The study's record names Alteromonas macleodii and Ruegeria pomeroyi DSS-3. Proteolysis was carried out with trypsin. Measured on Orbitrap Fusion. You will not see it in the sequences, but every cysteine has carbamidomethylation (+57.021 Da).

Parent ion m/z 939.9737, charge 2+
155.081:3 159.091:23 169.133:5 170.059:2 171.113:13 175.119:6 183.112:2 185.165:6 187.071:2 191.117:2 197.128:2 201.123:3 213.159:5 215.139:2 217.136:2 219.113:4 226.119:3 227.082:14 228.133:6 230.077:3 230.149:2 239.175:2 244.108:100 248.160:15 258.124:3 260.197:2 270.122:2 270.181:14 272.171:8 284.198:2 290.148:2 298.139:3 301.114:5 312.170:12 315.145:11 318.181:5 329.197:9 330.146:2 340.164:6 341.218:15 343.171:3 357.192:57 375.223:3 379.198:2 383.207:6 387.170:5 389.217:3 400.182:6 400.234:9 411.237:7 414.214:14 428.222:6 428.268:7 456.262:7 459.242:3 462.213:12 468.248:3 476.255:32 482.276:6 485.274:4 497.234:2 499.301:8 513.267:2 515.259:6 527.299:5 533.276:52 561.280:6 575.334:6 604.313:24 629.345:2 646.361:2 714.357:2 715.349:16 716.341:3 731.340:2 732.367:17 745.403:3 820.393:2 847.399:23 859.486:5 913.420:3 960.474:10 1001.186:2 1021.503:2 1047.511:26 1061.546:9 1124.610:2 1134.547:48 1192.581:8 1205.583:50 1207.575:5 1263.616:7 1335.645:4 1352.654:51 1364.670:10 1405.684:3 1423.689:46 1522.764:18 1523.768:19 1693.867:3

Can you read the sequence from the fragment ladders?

The 2+ precursor ion, m/z 939.9737, has neutral mass 1877.933 Da.

The y-ion series, read from the C-terminus, with a start of 19.018 (water plus a proton):
y2 248.160: +229.142 = maybe K + T; order not shown
y3 379.198: +131.038 = M
y4 476.255: +97.057 = P
y5 533.276: +57.021 = G
y6 604.313: +71.037 = A
y7 732.367: +128.054 = Q
y8 847.399: +115.032 = D
y9 960.474: +113.075 = L/I
y10 1047.511: +87.037 = S
y11 1134.547: +87.036 = S
y12 1205.583: +71.036 = A
y13 1352.654: +147.071 = F
y14 1423.689: +71.035 = A
y15 1522.764: +99.075 = V
Subtracting the last y ion from MH+: 356.18 = a gap of unknown composition

b fragments, read from the N-terminus, starting with one proton (1.007):
b2 244.108: +243.101 = maybe D + Q, or E + N, or G + W; order not shown
b3 357.192: +113.084 = L/I
b4 456.262: +99.070 = V
b5 527.299: +71.037 = A
b7 745.403: +218.104 = maybe A + F; order not shown

Sequence with mass gaps: (243.101 Da)LVAFASSLDQAGPM(229.142 Da). I and L are not distinguished.

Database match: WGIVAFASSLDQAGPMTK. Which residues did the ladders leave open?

- WG: calculated 243.101, observed 243.101
- TK: calculated 229.143, observed 229.142
The whole peptide comes to 1877.935 Da, against 1877.933 measured.

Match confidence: 99%
Peak annotations: {"GP internal": 155.081, "immonium W": 159.091, "GI internal": 171.113, "SL-H2O internal": 183.112, "IV-CO internal": 185.165, "AF-CO internal": 191.117, "SL internal": 201.123, "IV internal": 213.159, "AF internal": 219.113, "AGP internal": 226.119, "y(2)-H2O+": 230.149, "b(2)+": 244.108, "y(2)+": 248.160, "GIV internal": 270.181, "IVA internal": 284.198, "AFA internal": 290.148, "VAF internal": 318.181, "a(3)+": 329.197, "PMT internal": 330.146, "GIVA internal": 341.218, "b(3)+": 357.192, "y(3)+": 379.198, "GPMT internal": 387.170, "VAFA internal": 389.217, "a(4)+": 428.268, "b(4)+": 456.262, "y(4)+": 476.255, "a(5)+": 499.301, "b(5)+": 527.299, "y(5)+": 533.276, "y(6)+": 604.313, "y(7)-H2O+": 714.357, "y(7)-NH3+": 715.349, "y(7)+": 732.367, "b(7)+": 745.403, "y(8)+": 847.399, "y(9)+": 960.474, "y(10)+": 1047.511, "y(11)+": 1134.547, "y(12)+": 1205.583, "y(13)+": 1352.654, "y(14)-H2O+": 1405.684, "y(14)+": 1423.689, "y(15)+": 1522.764, "y(15)+ isotope": 1523.768}